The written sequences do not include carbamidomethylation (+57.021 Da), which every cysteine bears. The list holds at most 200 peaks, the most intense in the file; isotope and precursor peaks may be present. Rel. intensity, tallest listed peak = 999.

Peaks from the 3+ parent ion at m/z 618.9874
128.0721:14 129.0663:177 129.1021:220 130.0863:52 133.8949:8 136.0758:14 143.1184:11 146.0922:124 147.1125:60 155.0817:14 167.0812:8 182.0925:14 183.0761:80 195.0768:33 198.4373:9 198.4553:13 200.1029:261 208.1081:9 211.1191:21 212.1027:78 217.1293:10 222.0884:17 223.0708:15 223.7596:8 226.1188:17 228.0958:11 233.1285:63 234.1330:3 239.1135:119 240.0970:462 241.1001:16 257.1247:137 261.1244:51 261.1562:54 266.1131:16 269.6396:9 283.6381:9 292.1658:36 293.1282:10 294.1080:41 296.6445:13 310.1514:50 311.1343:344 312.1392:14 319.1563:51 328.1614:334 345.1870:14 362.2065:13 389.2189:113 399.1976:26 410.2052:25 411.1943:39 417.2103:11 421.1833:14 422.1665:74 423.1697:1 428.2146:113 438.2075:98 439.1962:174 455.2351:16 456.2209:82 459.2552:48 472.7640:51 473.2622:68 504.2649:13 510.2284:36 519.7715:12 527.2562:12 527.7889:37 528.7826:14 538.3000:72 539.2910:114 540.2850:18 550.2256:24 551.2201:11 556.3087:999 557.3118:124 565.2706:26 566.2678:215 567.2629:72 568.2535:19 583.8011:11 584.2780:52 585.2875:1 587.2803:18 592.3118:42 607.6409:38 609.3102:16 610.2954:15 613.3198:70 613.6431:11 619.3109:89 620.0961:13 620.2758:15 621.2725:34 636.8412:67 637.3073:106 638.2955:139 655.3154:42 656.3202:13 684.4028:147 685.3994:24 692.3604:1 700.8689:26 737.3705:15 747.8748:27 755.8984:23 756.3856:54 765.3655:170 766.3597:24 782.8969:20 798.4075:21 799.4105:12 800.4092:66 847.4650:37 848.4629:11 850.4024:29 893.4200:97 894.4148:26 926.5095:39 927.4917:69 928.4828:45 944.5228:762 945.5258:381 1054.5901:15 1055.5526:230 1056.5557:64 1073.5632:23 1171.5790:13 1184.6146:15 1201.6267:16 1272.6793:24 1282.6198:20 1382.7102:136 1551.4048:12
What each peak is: 147.1125 y(1), 261.1562 y(2), 362.2065 y(3), 459.2552 y(4), 556.3087 y(5), 684.4028 y(6), 847.4650 y(7), 944.5228 y(8), 472.7640 y(8)^2, 257.1247 b(2), 328.1614 b(3), 456.2209 b(4), 584.2780 b(5), 655.3154 b(6), 129.1021 y(1)-H2O, 130.0863 y(1)-NH3, 538.3000 y(5)-H2O, 926.5095 y(8)-H2O, 927.4917 y(8)-NH3, 1055.5526 y(9)-NH3, 527.7889 y(9)-H2O^2, 592.3118 y(10)-NH3^2, 1382.7102 y(12)-NH3, 239.1135 b(2)-H2O, 240.0970 b(2)-NH3, 310.1514 b(3)-H2O, 311.1343 b(3)-NH3, 438.2075 b(4)-H2O, 439.1962 b(4)-NH3, 566.2678 b(5)-H2O, 637.3073 b(6)-H2O, 638.2955 b(6)-NH3, 765.3655 b(7)-H2O, 893.4200 b(8)-H2O, 1282.6198 b(11)-NH3, 200.1029 internal-QA, 226.1188 internal-QP, 233.1285 internal-PY-CO, 261.1244 internal-PY, 292.1658 internal-YK, 389.2189 internal-PYK, 399.1976 internal-AQQA, 410.2052 internal-PPTN, 136.0758 Y immonium, 234.1330 internal-PY-CO 13C, 241.1001 b(2)-NH3 13C, 312.1392 b(3)-NH3 13C, 557.3118 y(5) 13C, 656.3202 b(6) 13C, 848.4629 y(7) 13C, 945.5258 y(8) 13C, 1056.5557 y(9)-NH3 13C
Peptide matches:
* QQAQQAQQPYKPPTNK (99%)
Precursor error: +1.1 ppm; Protein match: Uncharacterized protein (SMACR_03431, A0A8S8ZLT6); Taxon: Sordaria macrospora; Measured neutral mass: 1853.940 Da

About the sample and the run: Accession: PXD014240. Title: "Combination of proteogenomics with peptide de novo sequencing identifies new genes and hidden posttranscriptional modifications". Source species: Sordaria macrospora. Experimental condition: strain: R19027 (wild type); genotype: wild type; genome: PRJNA391581; material: mycelium; time: 7 days; medium: BMM liquid medium; method: trypsin digestion, pH 8. Enzymatic digestion was performed using trypsin.